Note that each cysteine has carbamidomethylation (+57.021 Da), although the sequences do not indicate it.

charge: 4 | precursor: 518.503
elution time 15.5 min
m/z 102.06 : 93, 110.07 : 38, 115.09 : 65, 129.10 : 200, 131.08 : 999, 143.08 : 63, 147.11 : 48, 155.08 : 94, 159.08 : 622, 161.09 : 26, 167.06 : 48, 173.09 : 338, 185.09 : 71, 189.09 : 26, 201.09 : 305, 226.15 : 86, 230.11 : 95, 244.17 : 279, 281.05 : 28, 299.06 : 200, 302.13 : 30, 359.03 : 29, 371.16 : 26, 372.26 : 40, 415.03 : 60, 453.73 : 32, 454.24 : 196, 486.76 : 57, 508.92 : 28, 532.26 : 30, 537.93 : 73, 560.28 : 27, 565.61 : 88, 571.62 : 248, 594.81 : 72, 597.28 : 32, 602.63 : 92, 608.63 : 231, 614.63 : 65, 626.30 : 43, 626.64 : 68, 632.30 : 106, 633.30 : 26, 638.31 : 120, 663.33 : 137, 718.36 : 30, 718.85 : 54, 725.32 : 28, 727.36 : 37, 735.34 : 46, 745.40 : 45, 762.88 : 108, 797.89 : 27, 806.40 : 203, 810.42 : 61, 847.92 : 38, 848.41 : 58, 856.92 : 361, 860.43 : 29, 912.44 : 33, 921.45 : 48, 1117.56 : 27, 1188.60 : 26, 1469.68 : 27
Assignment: SAAETSAQHAEKDNQMKPK (0.99)
Modified residues: none
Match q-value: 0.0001
Protein: Ankyrin-3 (ANK3, Q12955)
Protein's organism: Homo sapiens
Precursor neutral mass: 2069.983 Da
Fragment matches:
147.11 → y(1)
244.17 → y(2)
372.26 → y(3)
745.40 → y(6)
860.43 → y(7)
1117.56 → y(9)
1188.60 → y(10)
594.81 → y(10)^2
663.33 → y(11)^2
727.36 → y(12)^2
762.88 → y(13)^2
508.92 → y(13)^3
806.40 → y(14)^2
537.93 → y(14)^3
856.92 → y(15)^2
571.62 → y(15)^3
921.45 → y(16)^2
614.63 → y(16)^3
638.31 → y(17)^3
159.08 → b(2)
230.11 → b(3)
129.10 → y(1)-18
226.15 → y(2)-18
718.36 → y(12)-18^2
718.85 → y(12)-17^2
797.89 → y(14)-17^2
847.92 → y(15)-18^2
848.41 → y(15)-17^2
912.44 → y(16)-18^2
597.28 → b(12)-18^2
131.08 → a(2)
115.09 → int. AA-28
143.08 → int. AA
161.09 → int. TS-28
173.09 → int. AE-28
189.09 → int. TS
201.09 → int. AE
302.13 → int. AET
102.06 → imm(E)
110.07 → imm(H)

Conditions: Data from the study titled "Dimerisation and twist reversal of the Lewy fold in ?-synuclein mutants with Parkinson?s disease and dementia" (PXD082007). Sample origin: Homo sapiens. Experimental condition: material: brain; extract: sarkosyl-insoluble fraction; method: label-free LC-MS/MS, Q Exactive Plus. The protein sample was treated with trypsin for digestion. The fragments were produced by HCD.